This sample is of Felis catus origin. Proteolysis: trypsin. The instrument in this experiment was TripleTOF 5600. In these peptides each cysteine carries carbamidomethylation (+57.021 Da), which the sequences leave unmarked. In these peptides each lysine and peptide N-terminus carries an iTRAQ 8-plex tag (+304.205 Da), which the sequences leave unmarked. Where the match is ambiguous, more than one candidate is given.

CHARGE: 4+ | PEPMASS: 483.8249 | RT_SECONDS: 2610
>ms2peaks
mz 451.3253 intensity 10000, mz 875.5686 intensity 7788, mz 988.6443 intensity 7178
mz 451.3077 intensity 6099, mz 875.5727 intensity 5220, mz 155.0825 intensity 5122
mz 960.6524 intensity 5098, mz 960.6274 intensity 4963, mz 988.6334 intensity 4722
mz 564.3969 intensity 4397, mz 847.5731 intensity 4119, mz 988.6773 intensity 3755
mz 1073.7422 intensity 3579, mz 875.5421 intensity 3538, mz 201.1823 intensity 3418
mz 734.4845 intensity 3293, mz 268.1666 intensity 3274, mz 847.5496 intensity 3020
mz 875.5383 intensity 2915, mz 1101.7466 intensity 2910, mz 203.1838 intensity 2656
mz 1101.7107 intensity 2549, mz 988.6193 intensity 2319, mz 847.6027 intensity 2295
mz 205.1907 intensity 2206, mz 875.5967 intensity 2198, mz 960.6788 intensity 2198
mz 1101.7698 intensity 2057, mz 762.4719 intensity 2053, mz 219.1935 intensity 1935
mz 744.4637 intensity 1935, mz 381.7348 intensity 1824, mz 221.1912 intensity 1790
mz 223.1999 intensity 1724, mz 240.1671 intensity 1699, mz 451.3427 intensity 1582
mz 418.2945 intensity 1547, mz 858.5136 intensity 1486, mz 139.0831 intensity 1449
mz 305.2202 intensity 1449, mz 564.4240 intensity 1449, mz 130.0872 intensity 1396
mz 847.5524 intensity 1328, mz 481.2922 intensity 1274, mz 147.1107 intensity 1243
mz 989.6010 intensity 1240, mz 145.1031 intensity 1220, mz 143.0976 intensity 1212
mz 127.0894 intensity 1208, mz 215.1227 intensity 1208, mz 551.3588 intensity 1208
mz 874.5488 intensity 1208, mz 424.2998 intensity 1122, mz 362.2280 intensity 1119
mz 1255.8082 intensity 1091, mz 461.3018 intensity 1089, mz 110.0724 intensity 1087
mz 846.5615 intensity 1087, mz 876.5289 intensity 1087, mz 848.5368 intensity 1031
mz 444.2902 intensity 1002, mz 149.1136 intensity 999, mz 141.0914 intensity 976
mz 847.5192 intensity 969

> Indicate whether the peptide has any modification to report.
No modification to report.

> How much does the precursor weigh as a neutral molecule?
Applying (m/z − 1.00728) × 4 yields 1931.270 Da.

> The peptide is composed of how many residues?
Length: 12 residues.

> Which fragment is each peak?
y1 +K 451.33 | y2 +I 564.40 | b4 762.47 | b4++ 381.73 | b5 +L 875.57 | b6 +I 988.64 | b7 +L 1101.75 | b7++ 551.36 | b9 +PG 1255.81 | b4-H2O 744.46 | a4 734.48 | a6 960.65 | int LPG 268.17

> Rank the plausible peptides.
RITSLILPGIIK
Confidence in the match: very high, 99%

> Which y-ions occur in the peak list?
y1 and y2.

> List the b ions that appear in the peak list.
b4, b5, b6, b7 and b9.

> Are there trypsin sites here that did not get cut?
No cut occurred after R1, so the count is 1.

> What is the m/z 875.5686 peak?
m/z: 875.5686 | Ion: b5 | Description: the first 5 residues (RITSL), charge 1+